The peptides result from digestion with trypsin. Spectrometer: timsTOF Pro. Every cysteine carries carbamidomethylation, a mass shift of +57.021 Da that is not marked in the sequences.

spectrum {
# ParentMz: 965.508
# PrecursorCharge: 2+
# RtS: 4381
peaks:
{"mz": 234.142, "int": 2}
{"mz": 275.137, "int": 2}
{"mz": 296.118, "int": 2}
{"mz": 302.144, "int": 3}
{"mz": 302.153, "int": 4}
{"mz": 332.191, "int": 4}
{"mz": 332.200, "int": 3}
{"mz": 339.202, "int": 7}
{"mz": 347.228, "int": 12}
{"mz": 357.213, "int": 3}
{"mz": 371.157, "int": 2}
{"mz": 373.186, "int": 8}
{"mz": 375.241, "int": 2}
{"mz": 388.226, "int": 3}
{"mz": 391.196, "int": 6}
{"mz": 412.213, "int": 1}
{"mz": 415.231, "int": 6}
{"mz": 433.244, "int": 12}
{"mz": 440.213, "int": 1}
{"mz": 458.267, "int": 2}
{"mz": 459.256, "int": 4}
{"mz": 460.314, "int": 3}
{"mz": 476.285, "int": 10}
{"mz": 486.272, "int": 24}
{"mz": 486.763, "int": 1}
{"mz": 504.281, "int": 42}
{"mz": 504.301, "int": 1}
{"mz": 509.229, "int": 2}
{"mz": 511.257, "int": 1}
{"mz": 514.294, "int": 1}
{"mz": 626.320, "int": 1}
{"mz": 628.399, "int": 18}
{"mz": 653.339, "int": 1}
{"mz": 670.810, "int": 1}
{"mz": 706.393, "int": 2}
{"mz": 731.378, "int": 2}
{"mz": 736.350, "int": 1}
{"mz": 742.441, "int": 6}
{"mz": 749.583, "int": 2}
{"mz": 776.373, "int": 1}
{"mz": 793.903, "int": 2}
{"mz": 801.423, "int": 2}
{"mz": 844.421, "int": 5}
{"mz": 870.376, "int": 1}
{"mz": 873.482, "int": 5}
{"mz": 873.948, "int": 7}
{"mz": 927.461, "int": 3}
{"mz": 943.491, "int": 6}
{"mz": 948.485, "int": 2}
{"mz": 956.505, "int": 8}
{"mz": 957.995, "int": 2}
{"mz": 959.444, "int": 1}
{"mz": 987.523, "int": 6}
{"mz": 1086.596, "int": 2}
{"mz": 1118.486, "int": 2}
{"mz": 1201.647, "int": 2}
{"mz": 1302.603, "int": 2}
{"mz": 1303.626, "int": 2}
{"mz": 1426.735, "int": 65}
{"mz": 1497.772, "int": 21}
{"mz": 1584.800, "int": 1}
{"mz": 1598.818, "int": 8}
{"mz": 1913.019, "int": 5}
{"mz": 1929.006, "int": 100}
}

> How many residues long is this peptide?
Residues: 18.

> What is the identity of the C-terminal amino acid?
Lysine, symbol K.

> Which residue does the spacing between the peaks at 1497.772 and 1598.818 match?
The gap equals 101.046 and corresponds to threonine (T), which has a residue mass of 101.048.

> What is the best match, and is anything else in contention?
{"LAFTAPENVNMNPAILSK": "very high"}

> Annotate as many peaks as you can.
1426.74 = y13, 504.28 = b5, 486.27 = b5-H2O, 1497.77 = y14, 628.40 = y6, 347.23 = y3, 433.24 = b4, 476.29 = a5, 956.51 = precursor-H2O^2, 1598.82 = y15, 415.23 = b4-H2O, 391.20 = internal-AFTA, 742.44 = y7, 987.52 = y9, 943.49 = b9, 873.48 = y8, 844.42 = b8, 460.31 = y4, 332.20 = b3, 1302.60 = b12, 234.14 = y2, 1086.60 = y10, 440.21 = internal-PENV

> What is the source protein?
beta-N-acetylhexosaminidase (SAMN05444388_102381, A0A1M5J4G6), residues 577 to 594.

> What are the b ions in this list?
b3, b4, b5, b8, b9 and b12.

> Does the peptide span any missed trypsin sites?
No.